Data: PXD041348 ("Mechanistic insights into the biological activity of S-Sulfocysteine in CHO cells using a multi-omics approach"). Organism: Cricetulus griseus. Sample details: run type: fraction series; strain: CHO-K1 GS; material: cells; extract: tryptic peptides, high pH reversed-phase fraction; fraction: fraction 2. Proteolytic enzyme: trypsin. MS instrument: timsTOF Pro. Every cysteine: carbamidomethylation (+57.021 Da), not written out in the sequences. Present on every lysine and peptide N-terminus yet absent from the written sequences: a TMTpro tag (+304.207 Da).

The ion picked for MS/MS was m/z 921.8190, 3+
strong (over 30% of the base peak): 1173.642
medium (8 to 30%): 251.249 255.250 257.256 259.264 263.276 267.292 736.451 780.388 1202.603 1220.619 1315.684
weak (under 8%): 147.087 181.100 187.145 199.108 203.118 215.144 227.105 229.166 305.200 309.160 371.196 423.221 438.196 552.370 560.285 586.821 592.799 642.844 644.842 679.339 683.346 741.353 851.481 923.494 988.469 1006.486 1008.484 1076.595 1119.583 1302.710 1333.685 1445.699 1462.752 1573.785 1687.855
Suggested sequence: MAGDTPELTLEQPPQDPSTK (0.99)
Modified residues: only the fixed ones
Molecular formula: C107[13C]14H197N25[15N]4O41S
Calculated mass: 2762.4294 Da
Explained intensity: 61%
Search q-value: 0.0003
Neutral mass: 2762.435 Da
Peaks accounted for: 552.370 is y2+, 736.451 is y4+, 851.481 is y5+, 1076.595 is y7+, 1173.642 is y8+, 679.339 is b4+, 780.388 is b5+, 1006.486 is b7+, 1119.583 is b8+, 1220.619 is b9+, 1333.685 is b10+, 1462.752 is b11+, 1687.855 is b13+, 642.844 is y9-NH3++, 988.469 is b7-H2O+, 1202.603 is b9-H2O+, 1315.684 is b10-H2O+, 1573.785 is b12-NH3+, 199.108 is internal TP, 227.105 is internal PE, 371.196 is internal LEQ, 438.196 is internal PPQD